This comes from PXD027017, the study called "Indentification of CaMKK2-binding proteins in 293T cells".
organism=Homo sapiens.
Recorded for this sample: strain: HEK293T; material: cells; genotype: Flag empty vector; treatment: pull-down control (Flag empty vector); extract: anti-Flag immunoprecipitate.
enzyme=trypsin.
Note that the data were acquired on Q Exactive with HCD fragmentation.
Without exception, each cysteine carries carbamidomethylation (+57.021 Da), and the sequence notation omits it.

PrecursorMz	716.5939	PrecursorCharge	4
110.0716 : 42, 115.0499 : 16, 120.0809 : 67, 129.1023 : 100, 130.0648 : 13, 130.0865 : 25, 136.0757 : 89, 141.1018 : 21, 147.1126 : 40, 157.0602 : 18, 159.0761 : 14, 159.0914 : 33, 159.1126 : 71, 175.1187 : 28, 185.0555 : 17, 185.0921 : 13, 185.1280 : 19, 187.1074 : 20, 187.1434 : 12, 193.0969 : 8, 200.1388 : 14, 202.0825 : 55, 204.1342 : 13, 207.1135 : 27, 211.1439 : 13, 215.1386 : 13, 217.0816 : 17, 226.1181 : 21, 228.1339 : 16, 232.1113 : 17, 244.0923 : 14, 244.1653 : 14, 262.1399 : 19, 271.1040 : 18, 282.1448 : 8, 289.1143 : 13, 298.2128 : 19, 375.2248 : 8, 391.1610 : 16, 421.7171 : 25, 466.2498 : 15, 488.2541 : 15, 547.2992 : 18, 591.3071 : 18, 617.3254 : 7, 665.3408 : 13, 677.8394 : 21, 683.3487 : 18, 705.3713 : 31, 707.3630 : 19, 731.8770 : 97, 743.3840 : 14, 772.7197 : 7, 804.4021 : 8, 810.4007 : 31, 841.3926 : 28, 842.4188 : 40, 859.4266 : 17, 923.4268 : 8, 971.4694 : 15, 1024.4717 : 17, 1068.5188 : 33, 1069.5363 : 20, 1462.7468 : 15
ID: SNSFNSTFEHHLPPSPLEHGTPFQR
Confidence: 90%
Other contenders: -
Molecular formula: C128H183N37O39 | Calculated mass: 2862.3474 Da | Precursor mass error: -0.3 ppm | Explained intensity: 33% | Backbone bonds with an ion: 11 of 24 | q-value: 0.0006 | Neutral mass: 2862.346 Da | Residues the ladder does not order: S1-N2, F4-E9, H10-L12, P14-S15, P16-L17, G20-T21, P22-Q24
Fragment ions:
m/z 731.8770: y13++
m/z 120.0809: imm. F
m/z 202.0825: b2
m/z 110.0716: imm. H
m/z 705.3713: y6
m/z 175.1187: y1
m/z 421.7171: y7++
m/z 591.3071: y10++
m/z 547.2992: y4
m/z 683.3487: y12++
m/z 271.1040: b3-H2O
m/z 185.0555: b2-NH3
m/z 971.4694: y8
m/z 1462.7468: y13
m/z 488.2541: y13+++
m/z 289.1143: b3
m/z 282.1448: internal PPS
m/z 617.3254: y16+++